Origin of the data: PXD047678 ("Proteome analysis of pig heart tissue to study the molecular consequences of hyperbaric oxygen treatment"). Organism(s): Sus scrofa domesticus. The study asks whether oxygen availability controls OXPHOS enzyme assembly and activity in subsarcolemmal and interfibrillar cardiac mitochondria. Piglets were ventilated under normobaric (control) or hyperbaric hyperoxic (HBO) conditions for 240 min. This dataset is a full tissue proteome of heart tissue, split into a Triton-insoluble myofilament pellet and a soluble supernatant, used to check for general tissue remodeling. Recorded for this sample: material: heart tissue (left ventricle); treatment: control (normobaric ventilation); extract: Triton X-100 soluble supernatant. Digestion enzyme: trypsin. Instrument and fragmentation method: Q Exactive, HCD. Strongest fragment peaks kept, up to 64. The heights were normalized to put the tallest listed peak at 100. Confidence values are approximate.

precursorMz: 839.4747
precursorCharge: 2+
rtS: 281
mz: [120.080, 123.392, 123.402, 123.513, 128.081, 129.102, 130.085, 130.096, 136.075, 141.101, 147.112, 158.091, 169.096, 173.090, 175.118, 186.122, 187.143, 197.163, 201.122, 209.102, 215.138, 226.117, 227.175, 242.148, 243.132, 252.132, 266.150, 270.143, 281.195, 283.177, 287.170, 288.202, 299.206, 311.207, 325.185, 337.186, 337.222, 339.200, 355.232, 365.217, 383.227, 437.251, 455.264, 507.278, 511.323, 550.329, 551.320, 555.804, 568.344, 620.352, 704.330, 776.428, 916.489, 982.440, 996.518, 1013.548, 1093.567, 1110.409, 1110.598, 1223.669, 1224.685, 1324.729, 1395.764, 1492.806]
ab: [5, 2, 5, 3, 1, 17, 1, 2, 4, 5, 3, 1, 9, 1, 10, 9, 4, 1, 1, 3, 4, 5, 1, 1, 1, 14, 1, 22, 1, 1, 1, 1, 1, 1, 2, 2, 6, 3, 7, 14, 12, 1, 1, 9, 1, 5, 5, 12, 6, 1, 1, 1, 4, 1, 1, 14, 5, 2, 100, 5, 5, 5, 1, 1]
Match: GKPATLPPPAQVQAFR
Conf.: 0.99
Chemical formula: C77H124N22O20; Monoisotopic mass: 1676.9362 Da; Share of listed intensity explained: 72%; Cleavages seen: 9 of 15; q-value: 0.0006; Observed mass: 1676.935 Da; Residues whose order the peaks leave open: G1-K2, P9-Q11, V12-F15
Peak labels:
175.118	y1
620.352	y5
916.489	y8
1013.548	y9
507.278	y9^2
1110.598	y10
555.804	y10^2
1223.669	y11
1324.729	y12
1395.764	y13
1492.806	y14
186.122	b2
283.177	b3
455.264	b5
568.344	b6
158.091	y1-17
996.518	y9-17
1093.567	y10-17
169.096	b2-17
266.150	b3-17
337.186	b4-17
437.251	b5-18
550.329	b6-18
551.320	b6-17
173.090	int AT
187.143	int TL-28
215.138	int TL
252.132	int PAT-18
270.143	int PAT
383.227	int PATL
120.080	Imm-F